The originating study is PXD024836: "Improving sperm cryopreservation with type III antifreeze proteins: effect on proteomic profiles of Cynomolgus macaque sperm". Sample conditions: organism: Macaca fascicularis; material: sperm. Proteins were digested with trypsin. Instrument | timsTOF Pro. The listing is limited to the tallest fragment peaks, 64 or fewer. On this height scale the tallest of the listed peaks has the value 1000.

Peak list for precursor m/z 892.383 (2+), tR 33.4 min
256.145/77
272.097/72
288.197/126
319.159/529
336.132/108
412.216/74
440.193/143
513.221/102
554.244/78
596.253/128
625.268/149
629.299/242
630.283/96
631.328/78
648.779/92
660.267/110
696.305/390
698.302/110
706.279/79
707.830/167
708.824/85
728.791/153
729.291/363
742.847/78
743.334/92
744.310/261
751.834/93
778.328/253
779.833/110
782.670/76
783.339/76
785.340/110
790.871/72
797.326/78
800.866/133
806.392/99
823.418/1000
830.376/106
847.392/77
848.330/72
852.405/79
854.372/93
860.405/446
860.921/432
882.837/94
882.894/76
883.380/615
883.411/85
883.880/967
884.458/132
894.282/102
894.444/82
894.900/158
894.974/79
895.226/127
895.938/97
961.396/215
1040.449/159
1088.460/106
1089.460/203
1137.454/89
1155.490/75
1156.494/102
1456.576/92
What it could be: no peptide assigned